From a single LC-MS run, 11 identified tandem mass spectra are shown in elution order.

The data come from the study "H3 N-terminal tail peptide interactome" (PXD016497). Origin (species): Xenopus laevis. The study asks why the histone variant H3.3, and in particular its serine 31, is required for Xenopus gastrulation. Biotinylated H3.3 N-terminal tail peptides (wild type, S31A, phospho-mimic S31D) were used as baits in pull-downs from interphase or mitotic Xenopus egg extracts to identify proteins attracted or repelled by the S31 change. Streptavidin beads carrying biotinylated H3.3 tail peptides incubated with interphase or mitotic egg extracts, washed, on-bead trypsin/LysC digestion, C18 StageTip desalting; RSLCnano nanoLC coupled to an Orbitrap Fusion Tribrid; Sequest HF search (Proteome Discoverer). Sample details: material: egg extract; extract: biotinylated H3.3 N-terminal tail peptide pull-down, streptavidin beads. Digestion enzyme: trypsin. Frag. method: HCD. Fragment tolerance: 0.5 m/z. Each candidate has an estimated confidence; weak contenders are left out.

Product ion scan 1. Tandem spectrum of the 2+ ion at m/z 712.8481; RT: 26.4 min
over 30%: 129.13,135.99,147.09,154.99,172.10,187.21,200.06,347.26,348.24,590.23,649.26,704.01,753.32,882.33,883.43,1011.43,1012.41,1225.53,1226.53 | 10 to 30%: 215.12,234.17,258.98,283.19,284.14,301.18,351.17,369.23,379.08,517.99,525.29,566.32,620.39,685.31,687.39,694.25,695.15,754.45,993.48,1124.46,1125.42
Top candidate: QATLEEYNETVK
Conf.: 99%
Identified fragments: 129.13 [y1-H2O+] | 135.99 [imm(Y)] | 147.09 [y1+] | 172.10 [a2+] | 200.06 [b2+] | 283.19 [b3-H2O+] | 284.14 [b3-NH3+] | 301.18 [b3+] | 347.26 [y3+] | 525.29 [b5-H2O+] | 590.23 [y5+] | 649.26 [y11++] | 704.01 [prec-H2O++] | 753.32 [y6+] | 754.45 [y6+ 13C] | 882.33 [y7+] | 883.43 [y7+ 13C] | 993.48 [y8-H2O+] | 1011.43 [y8+] | 1012.41 [y8+ 13C] | 1124.46 [y9+] | 1125.42 [y9+ 13C] | 1225.53 [y10+] | 1226.53 [y10+ 13C]

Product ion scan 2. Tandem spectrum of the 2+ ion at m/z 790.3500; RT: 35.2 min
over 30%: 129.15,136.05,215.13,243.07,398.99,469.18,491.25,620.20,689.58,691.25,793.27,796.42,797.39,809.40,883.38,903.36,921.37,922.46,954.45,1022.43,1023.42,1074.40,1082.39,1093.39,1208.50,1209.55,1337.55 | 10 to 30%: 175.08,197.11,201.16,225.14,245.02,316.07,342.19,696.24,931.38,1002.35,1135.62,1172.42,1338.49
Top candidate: ELEDATETAEAMNR
Conf.: 99%
Identified fragments: 175.08 [y1+] | 215.13 [a2+] | 225.14 [b2-H2O+] | 243.07 [b2+] | 469.18 [b4-H2O+] | 491.25 [y4+] | 620.20 [y5+] | 691.25 [y6+] | 921.37 [y8+] | 922.46 [y8+ 13C] | 1022.43 [y9+] | 1023.42 [y9+ 13C] | 1093.39 [y10+] | 1208.50 [y11+] | 1209.55 [y11+ 13C] | 1337.55 [y12+] | 1338.49 [y12+ 13C]

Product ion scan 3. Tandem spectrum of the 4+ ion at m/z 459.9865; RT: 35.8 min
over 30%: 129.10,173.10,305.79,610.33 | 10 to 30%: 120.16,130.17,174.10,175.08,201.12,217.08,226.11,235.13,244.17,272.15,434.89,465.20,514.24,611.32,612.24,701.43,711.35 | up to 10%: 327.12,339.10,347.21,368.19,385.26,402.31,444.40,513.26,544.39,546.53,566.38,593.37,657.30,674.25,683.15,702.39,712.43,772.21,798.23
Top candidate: SLPHDDFADKTPQLPR
Conf.: 99%
Identified fragments: 120.16 [imm(F)] | 173.10 [a2+] | 175.08 [y1+] | 201.12 [b2+] | 272.15 [y2+] | 305.79 [y5++] | 368.19 [y3-NH3+] | 385.26 [y3+] | 513.26 [y4+] | 546.53 [y14+++] | 593.37 [y5-NH3+] | 610.33 [y5+] | 611.32 [y5+ 13C] | 711.35 [y6+] | 712.43 [y6+ 13C]

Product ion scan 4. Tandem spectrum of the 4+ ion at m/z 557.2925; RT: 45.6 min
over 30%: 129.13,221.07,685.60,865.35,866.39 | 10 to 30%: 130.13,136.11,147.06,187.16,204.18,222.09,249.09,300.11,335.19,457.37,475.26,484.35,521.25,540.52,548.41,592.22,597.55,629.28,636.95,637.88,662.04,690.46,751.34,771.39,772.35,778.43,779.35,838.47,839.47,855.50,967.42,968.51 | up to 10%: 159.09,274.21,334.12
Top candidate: KKPDSQYGELIESYIRDGK
Conf.: 99%
Identified fragments: 129.13 [b2++ or y1-H2O+] | 136.11 [imm(Y)] | 147.06 [y1+] | 187.16 [y2-NH3+] | 204.18 [y2+] | 475.26 [y4+] | 484.35 [y8++] | 597.55 [y10++] | 636.95 [b16+++] | 662.04 [y11++] | 690.46 [y12++] | 751.34 [y6+] | 838.47 [y7+] | 839.47 [y7+ 13C] | 967.42 [y8+] | 968.51 [y8+ 13C]

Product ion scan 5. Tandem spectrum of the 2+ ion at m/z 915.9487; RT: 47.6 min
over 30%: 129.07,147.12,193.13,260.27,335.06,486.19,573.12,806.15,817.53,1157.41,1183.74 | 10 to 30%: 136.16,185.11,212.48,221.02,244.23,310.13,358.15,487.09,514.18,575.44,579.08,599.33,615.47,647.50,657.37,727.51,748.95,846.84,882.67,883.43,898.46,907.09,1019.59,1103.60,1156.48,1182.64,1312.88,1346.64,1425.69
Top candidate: GYNANEYYEKLPELK
Conf.: 99%
Identified fragments: 129.07 [y1-H2O+] | 136.16 [imm(Y)] | 147.12 [y1+] | 193.13 [a2+] | 221.02 [b2+] | 260.27 [y2+] | 335.06 [b3+] | 486.19 [y4+] | 487.09 [y4+ 13C] | 599.33 [y5+] | 647.50 [y10-H2O++] | 727.51 [y6+] | 748.95 [y12++] | 806.15 [y13++] | 907.09 [prec-H2O++] | 1019.59 [y8+] | 1182.64 [y9+] | 1425.69 [y11+]

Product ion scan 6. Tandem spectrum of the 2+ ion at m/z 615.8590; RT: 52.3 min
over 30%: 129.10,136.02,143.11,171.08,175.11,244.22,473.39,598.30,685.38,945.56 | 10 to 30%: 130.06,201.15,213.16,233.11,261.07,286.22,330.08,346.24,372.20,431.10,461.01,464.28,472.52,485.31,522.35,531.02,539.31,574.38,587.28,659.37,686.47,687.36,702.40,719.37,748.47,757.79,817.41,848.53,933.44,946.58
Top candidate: GLDPYSILKPK
Conf.: 99%
Identified fragments: 129.10 [y1-H2O+] | 136.02 [imm(Y)] | 143.11 [a2+] | 171.08 [b2+] | 244.22 [y2+] | 286.22 [b3+] | 372.20 [y3+] | 473.39 [y8++] | 485.31 [y4+] | 531.02 [y9++] | 587.28 [y10++] | 598.30 [y5+] | 685.38 [y6+] | 686.47 [y6+ 13C] | 848.53 [y7+] | 945.56 [y8+]

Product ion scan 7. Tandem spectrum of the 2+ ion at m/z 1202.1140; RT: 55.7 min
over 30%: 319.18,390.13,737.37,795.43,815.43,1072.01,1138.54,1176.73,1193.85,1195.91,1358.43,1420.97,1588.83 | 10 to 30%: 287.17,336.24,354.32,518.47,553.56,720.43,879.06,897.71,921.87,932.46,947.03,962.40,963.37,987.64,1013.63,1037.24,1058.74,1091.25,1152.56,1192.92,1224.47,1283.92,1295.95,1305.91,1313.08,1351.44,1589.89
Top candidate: KPQGPPEIYSDTQFPSLQATAK
Conf.: 90%
Identified fragments: 319.18 [y3+] | 336.24 [b3-H2O+] | 354.32 [b3+] | 390.13 [y4+] | 518.47 [y5+] | 815.43 [y8+] | 962.40 [y9+] | 1138.54 [y21++] | 1192.92 [prec-H2O++] | 1588.83 [b14+] | 1589.89 [b14+ 13C]

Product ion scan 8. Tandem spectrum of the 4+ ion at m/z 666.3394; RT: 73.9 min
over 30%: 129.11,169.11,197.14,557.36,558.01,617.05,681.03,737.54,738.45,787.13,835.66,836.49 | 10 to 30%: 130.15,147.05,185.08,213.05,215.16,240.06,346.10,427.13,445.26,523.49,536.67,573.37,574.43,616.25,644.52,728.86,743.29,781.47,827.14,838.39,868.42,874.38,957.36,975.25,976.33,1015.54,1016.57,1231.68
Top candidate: EQYKPDMTPVLECIFSHAQVAKK
Conf.: 99%
Identified fragments: 129.11 [y1-H2O+] | 147.05 [y1+] | 240.06 [b2-H2O+] | 346.10 [y3+] | 427.13 [y4-H2O+] | 445.26 [y4+] | 557.36 [y15+++] | 573.37 [y5+] | 616.25 [y11++] | 644.52 [y6+] | 681.03 [y12++] | 728.86 [y13-NH3++ or y13-H2O++] | 737.54 [y13++] | 743.29 [b6-H2O+] | 781.47 [y7+] | 787.13 [y14++] | 835.66 [y15++] | 868.42 [y8+] | 874.38 [b7-H2O+] | 975.25 [b8-H2O+] | 1015.54 [y9+] | 1016.57 [y9+ 13C] | 1231.68 [y11+]

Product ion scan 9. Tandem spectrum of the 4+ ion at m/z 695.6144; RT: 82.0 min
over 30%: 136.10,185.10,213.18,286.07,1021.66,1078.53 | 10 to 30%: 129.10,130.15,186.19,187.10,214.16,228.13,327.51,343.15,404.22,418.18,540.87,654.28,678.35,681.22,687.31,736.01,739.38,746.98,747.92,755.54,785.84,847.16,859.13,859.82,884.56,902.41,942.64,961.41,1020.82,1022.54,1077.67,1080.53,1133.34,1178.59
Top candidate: IVADVQISAGWMHAGYPVMVHLASVK
Conf.: 90%
Identified fragments: 129.10 [y1-H2O+] | 136.10 [imm(Y)] | 185.10 [a2+] | 213.18 [b2+] | 228.13 [y2-H2O+] | 404.22 [y4+] | 540.87 [y10++] | 654.28 [y6+] | 681.22 [y19+++] | 739.38 [b7+] | 884.56 [y8+] | 1020.82 [y19++] | 1077.67 [y20++] | 1080.53 [y10+]

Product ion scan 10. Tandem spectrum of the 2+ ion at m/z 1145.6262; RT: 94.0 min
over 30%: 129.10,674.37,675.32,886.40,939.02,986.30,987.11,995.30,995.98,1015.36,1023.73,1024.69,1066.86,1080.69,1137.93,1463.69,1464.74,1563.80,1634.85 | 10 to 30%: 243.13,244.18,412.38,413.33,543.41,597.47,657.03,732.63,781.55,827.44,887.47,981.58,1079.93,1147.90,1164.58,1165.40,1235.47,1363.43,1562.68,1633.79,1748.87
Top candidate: AYVRLAPDYDALDVANKIGII
Conf.: 99%
Identified fragments: 543.41 [y5+] | 674.37 [b6+] | 732.63 [b13++] | 827.44 [y8+] | 886.40 [b8+] | 887.47 [b8+ 13C] | 995.30 [b18++] | 1023.73 [b19++] | 1164.58 [b10+] | 1235.47 [b11+] | 1463.69 [b13+] | 1464.74 [b13+ 13C] | 1562.68 [b14+] | 1563.80 [b14+ 13C] | 1633.79 [b15+] | 1634.85 [b15+ 13C]

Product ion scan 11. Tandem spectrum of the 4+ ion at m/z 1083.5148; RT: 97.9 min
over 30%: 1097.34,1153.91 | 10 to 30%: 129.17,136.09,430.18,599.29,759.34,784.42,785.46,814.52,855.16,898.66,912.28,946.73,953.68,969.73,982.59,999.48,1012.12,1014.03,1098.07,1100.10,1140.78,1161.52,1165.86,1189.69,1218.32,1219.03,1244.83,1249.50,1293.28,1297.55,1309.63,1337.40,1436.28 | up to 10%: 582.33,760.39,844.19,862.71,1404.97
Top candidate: QVQVHWGYYPDSYDTWIPASDLDADVEDAPIPEKPWK
Conf.: 90%
Identified fragments: 129.17 [y1-H2O+] | 136.09 [imm(Y)] | 430.18 [y3+] | 784.42 [y6+] | 785.46 [y6+ 13C] | 969.73 [y17++] | 1097.34 [y20++] | 1153.91 [b19++ or y21++] | 1161.52 [b9+] | 1293.28 [y33+++] | 1297.55 [y23++] | 1309.63 [y11+] | 1404.97 [b24++] | 1436.28 [y25++]